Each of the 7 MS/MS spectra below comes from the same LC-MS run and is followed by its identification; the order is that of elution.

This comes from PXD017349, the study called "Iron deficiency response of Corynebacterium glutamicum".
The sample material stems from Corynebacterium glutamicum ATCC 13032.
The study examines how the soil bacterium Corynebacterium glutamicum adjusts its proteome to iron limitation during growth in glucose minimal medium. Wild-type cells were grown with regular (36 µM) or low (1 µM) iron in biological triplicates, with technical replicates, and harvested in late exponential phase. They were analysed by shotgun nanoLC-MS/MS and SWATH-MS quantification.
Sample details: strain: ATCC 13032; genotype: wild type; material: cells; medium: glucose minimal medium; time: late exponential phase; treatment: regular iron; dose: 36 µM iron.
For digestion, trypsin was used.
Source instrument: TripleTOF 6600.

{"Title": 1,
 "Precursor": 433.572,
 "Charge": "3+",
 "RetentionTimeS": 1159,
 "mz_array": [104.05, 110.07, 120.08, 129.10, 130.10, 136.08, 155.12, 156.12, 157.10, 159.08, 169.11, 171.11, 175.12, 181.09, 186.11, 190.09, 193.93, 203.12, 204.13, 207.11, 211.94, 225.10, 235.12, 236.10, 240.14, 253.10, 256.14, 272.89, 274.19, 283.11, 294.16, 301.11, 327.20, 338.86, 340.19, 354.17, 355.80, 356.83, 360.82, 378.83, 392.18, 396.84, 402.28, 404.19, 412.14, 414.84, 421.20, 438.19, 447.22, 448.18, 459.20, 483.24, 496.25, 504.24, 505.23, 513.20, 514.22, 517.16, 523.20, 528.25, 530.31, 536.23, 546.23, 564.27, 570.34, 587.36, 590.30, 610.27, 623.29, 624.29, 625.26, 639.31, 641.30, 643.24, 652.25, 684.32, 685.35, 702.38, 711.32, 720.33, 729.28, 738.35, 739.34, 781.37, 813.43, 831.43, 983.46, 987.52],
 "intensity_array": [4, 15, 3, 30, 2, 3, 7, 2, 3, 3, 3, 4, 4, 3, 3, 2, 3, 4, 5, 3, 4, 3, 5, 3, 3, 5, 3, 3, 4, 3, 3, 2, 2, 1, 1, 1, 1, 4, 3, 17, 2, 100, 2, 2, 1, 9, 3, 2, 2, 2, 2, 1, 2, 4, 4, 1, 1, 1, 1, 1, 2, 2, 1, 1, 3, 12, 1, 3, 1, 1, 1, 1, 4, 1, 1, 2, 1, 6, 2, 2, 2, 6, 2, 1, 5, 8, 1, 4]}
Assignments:
175.12	y1 +R
274.19	y2 +V
402.28	y3 +K
587.36	y5 +GQ
702.38	y6 +D
831.43	y7 +E
987.52	y9 +GV
570.34	y5-17
813.43	y7-18
Proposed peptides:
1. IPTGVEDGQKVR 0.90
Cleavages seen: 7 of 11; Neutral mass: 1297.694 Da

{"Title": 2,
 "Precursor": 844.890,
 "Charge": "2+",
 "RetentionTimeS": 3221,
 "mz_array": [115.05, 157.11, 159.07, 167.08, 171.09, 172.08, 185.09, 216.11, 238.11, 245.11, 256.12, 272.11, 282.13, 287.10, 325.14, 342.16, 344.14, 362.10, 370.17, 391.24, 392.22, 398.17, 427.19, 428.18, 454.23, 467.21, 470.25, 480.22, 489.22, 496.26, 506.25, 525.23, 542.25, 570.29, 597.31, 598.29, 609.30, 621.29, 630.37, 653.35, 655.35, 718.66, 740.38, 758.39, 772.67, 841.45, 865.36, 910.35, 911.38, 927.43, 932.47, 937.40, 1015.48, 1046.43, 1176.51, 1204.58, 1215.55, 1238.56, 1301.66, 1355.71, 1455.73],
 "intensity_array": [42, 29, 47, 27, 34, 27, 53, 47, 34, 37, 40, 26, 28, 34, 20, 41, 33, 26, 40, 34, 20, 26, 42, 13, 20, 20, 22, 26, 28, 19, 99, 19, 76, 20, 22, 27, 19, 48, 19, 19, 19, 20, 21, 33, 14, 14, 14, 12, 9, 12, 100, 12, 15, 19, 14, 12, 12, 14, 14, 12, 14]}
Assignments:
391.24	y3 +MIK
621.29	y5 +DD
932.47	y8 +PTL
1204.58	y11 +SAN
1301.66	y12 +P
159.07	b2 +TG
937.40	b11-18
Proposed peptides:
1. TGGGDPSANPTLDDMIK 0.90
Cleavages seen: 6 of 16; Neutral mass: 1687.765 Da

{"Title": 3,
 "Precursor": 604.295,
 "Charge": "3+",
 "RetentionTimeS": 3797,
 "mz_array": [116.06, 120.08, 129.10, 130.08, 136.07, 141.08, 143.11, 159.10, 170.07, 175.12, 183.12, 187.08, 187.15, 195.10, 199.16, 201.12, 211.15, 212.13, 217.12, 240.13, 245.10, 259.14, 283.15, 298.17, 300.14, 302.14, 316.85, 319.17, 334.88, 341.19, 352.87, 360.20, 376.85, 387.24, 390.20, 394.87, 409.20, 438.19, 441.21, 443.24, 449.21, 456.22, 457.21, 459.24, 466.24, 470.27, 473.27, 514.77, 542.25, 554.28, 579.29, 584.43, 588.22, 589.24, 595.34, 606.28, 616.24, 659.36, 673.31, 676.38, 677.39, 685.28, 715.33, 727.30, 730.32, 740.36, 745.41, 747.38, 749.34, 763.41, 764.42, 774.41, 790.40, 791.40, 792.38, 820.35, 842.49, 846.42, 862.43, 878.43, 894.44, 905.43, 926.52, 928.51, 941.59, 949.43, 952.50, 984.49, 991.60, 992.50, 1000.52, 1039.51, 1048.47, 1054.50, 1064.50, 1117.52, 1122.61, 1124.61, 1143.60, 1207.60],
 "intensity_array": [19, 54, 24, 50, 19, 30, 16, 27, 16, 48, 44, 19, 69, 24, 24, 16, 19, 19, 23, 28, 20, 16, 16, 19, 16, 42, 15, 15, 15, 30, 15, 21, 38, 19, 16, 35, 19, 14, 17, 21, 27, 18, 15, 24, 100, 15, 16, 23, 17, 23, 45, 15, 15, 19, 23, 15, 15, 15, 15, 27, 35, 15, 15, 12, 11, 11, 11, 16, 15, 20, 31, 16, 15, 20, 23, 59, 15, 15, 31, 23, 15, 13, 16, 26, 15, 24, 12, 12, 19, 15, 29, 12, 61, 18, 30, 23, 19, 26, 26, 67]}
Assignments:
175.12	y1 +R
319.17	y3 +GS
466.24	y4 +F
676.38	y6 +PL
763.41	y7 +S
878.43	y8 +D
1207.60	y11 +SEL
820.35	b7
1048.47	b9 +LD
449.21	y4-17
659.36	y6-17
673.31	b6-18
120.08	imm(F)
Proposed peptides:
1. ADFNRSELDSPLFGSR 0.99
Cleavages seen: 8 of 15; Neutral mass: 1809.863 Da

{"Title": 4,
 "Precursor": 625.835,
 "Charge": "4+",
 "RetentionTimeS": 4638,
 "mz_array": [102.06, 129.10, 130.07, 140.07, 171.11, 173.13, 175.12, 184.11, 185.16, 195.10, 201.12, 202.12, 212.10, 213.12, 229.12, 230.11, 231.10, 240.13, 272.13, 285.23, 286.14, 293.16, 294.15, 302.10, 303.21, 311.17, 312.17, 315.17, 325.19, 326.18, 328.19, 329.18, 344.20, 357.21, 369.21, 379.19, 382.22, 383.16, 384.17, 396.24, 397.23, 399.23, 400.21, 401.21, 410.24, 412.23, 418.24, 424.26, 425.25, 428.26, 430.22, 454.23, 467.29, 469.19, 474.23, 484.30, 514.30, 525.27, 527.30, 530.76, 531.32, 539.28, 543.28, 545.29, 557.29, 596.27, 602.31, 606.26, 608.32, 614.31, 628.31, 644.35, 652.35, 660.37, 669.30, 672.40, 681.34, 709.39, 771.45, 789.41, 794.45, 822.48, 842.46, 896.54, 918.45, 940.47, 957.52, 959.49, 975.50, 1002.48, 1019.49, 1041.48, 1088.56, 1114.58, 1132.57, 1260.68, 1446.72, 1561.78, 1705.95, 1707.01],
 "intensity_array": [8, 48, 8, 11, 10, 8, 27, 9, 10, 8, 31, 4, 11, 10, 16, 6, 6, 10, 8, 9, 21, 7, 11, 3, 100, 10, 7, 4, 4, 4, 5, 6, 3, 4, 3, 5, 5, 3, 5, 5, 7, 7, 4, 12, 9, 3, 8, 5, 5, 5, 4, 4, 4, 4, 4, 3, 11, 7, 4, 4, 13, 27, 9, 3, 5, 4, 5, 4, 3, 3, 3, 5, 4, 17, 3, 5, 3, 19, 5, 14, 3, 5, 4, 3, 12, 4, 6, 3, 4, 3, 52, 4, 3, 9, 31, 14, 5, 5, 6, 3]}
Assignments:
175.12	y1 +R
303.21	y2 +K
418.24	y3 +D
531.32	y4 +L
660.37	y5 +E
789.41	y6 +E
918.45	y7 +E
1019.49	y8 +T
1132.57	y9 +L
1260.68	y10 +K
1446.72	y12 +GE
1561.78	y13 +D
230.11	b2 +QT
329.18	b3 +V
557.29	b5 +ID
401.21	y3-17
514.30	y4-17
1002.48	y8-17
1114.58	y9-18
212.10	b2-18
311.17	b3-18
424.26	b4-18
425.25	b4-17
539.28	b5-18
709.39	b7-18
822.48	b8-18
202.12	a2
201.12	TV internal
229.12	ID internal
286.14	DLG internal
302.10	DGE internal
328.19	VID internal
102.06	imm(E)
Proposed peptides:
1. QTVIDLGLVDGEKLTEEELDKR 0.99
Cleavages seen: 15 of 21; Neutral mass: 2499.311 Da

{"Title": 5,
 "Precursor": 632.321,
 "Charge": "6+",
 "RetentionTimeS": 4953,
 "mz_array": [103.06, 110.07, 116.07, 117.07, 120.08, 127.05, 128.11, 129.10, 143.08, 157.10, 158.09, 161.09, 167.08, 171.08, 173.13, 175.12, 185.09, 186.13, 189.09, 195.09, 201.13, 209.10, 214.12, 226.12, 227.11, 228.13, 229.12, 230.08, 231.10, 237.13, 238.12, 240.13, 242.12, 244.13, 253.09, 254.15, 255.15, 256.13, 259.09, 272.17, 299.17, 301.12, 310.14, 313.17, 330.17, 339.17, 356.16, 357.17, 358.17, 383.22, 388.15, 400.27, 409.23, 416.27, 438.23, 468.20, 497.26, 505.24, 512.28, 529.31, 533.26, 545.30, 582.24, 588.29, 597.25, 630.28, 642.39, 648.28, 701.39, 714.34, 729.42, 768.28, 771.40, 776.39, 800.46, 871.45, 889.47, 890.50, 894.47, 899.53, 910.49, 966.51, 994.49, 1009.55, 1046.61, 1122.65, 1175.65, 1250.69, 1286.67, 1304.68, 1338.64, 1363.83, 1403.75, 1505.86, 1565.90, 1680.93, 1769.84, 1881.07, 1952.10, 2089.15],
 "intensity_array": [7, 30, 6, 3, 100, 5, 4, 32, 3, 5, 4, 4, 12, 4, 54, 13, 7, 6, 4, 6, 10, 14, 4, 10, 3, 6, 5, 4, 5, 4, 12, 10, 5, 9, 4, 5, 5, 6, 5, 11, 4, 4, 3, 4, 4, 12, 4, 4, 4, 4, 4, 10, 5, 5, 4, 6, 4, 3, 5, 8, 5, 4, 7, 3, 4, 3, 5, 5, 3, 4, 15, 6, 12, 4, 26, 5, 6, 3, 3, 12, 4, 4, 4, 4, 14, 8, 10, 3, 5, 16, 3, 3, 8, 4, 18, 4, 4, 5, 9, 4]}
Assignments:
175.12	y1 +R
272.17	y2 +P
400.27	y3 +K
529.31	y4 +E
642.39	y5 +L
729.42	y6 +S
800.46	y7 +A
899.53	y8 +V
1046.61	y9 +F
1175.65	y10 +E
1304.68	y11 +E
1403.75	y12 +V
189.09	b2 +ST
533.26	b5 +DKT
648.28	b6 +D
776.39	b7 +K
889.47	b8 +L
1769.84	b17
158.09	y1-17
255.15	y2-17
512.28	y4-17
1286.67	y11-18
171.08	b2-18
630.28	b6-18
871.45	b8-18
161.09	a2
157.10	PS-28 internal
167.08	PS-18 internal
173.13	TV-28 internal
185.09	PS internal
195.09	HG internal
201.13	TV internal
231.10	EE-28 internal
238.12	PSA-18 internal
244.13	DK internal
253.09	DH internal
256.13	PSA internal
259.09	EE internal
301.12	EGN internal
388.15	SEGN internal
110.07	imm(H)
120.08	imm(F)
Proposed peptides:
1. STDKTDKLIADHGSEGNFIPSATVEEFVASLEKPR 0.99
Cleavages seen: 18 of 34; Neutral mass: 3787.882 Da

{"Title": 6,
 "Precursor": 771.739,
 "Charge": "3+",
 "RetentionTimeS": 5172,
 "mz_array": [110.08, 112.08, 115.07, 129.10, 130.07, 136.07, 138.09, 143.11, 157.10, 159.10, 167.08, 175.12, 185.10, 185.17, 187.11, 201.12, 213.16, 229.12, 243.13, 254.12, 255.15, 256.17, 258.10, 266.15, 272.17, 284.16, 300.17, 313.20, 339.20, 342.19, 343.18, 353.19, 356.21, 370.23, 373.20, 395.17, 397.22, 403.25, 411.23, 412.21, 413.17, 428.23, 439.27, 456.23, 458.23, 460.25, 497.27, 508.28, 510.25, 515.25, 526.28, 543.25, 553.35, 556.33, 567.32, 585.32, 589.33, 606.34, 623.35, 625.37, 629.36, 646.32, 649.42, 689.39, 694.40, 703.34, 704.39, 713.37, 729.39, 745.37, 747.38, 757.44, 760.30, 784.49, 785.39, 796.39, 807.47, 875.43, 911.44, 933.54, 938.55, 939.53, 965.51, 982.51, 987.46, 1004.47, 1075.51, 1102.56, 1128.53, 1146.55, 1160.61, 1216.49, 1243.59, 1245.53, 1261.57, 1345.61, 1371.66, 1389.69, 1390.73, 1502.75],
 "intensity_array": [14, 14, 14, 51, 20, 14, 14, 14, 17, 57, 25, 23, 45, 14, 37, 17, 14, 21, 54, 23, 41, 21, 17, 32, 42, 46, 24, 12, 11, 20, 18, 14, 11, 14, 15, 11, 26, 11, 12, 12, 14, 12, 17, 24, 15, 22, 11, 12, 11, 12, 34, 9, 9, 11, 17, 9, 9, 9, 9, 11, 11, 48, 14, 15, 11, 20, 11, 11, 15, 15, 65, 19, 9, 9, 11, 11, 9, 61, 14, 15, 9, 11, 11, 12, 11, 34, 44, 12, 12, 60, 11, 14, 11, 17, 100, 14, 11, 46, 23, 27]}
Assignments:
175.12	y1 +R
272.17	y2 +P
187.11	y3(2+) +T
460.25	y4 +S
646.32	y5 +W
747.38	y6 +T
875.43	y7 +Q
1004.47	y8 +E
1075.51	y9 +A
1146.55	y10 +A
1261.57	y11 +D
1389.69	y12 +K
1502.75	y13 +L
284.16	b3 +VSP
255.15	y2-17
987.46	y8-17
1128.53	y10-18
1243.59	y11-18
1371.66	y12-18
266.15	b3-18
353.19	b4-18
256.17	a3
526.28	PSVLE internal
Proposed peptides:
1. VSPSVLEVLKDAAEQTWSTPR 0.99
Cleavages seen: 14 of 20; Neutral mass: 2312.195 Da

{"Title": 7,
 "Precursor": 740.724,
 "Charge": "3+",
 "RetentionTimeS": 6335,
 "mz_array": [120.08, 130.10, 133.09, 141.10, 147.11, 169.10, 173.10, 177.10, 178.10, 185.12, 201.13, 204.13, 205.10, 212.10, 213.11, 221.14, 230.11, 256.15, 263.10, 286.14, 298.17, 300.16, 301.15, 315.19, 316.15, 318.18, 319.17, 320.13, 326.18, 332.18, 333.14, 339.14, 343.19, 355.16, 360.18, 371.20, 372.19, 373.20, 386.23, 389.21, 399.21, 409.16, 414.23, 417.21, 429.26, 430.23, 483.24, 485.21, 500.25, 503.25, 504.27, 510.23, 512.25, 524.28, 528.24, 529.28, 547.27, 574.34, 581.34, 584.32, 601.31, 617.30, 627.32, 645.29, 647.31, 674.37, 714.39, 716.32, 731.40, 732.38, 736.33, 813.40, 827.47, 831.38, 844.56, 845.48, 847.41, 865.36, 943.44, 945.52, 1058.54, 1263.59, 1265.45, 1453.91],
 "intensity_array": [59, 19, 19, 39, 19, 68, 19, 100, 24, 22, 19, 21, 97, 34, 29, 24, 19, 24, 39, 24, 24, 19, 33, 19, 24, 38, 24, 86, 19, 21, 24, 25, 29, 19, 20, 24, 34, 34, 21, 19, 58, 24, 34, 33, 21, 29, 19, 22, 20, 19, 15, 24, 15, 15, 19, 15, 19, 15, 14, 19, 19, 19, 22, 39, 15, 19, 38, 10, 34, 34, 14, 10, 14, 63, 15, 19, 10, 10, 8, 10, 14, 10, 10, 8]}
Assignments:
147.11	y1 +K
318.18	y3 +NG
389.21	y4 +A
674.37	y7 +TAL
731.40	y8 +G
205.10	b2 +GF
320.13	b3 +D
1263.59	b12
301.15	y3-17
371.20	y4-18
372.19	y4-17
714.39	y8-17
827.47	y9-17
414.23	y9-17(2+)
512.25	b5-18
177.10	a2
300.16	EVA internal
417.21	PAFT internal
120.08	imm(F)
Proposed peptides:
1. GFDIPAFTEVADIIGTALANGK 0.90
Cleavages seen: 8 of 21; Neutral mass: 2219.150 Da